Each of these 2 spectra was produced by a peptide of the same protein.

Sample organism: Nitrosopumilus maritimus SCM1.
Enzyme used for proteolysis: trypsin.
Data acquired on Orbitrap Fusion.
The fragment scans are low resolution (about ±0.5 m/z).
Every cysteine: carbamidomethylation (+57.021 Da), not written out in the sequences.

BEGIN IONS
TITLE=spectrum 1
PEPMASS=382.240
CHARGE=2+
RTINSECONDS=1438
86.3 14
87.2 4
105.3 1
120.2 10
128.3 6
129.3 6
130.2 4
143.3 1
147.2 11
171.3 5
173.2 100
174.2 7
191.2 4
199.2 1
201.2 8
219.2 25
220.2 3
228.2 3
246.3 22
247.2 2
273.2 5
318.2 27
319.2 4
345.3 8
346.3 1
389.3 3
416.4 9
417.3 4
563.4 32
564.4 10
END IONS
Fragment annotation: {"y1": 147.2, "y2": 246.3, "y3": 345.3, "y4": 416.4, "y5": 563.4, "b2": 201.2, "y2-H2O": 228.2, "a2": 173.2, "imm L/I": 86.3, "imm F": 120.2, "y5 isotope": 564.4}
Candidate sequences:
1. SIFAVVK, probability 99%

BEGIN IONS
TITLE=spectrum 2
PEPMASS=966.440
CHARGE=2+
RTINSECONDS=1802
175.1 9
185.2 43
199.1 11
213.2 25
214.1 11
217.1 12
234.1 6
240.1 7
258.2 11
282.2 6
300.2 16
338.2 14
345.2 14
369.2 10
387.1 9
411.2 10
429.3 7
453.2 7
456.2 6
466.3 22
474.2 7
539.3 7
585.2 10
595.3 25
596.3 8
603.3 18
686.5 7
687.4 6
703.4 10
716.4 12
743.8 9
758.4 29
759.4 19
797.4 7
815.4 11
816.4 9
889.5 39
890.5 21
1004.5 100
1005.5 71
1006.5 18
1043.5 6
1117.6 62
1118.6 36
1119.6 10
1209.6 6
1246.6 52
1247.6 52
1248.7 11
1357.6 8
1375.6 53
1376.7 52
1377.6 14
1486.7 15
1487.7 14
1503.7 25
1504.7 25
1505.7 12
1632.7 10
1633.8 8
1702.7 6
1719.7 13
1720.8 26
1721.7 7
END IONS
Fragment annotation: {"y1": 175.1, "y2": 338.2, "y3": 466.3, "y4": 595.3, "y5": 758.4, "y6": 889.5, "y7": 1004.5, "y8": 1117.6, "y9": 1246.6, "y10": 1375.6, "y11": 1503.7, "y12": 1632.7, "y13": 1719.7, "b2": 213.2, "b3": 300.2, "b4": 429.3, "b6": 686.5, "b7": 815.4, "b9": 1043.5, "y10-H2O": 1357.6, "y11-NH3": 1486.7, "y13-NH3": 1702.7, "b3-H2O": 282.2, "b4-H2O": 411.2, "b5-H2O": 539.3, "b7-H2O": 797.4, "a2": 185.2, "y4 isotope": 596.3, "y6 isotope": 890.5, "y7 isotope": 1005.5, "y8 isotope": 1118.6, "y10 isotope": 1376.7, "y11-NH3 isotope": 1487.7, "y11 isotope": 1504.7, "y12 isotope": 1633.8}
Candidate sequences:
1. VLSEQEEIDMYEQYR, probability 99%

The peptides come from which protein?
Hemerythrin-like domain-containing protein (Nmar_1353, A9A2L0).

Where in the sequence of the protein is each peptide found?
VLSEQEEIDMYEQYR (139-153), SIFAVVK (154-160).

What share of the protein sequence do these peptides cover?
Coverage by residue: 22 of 180 (12%).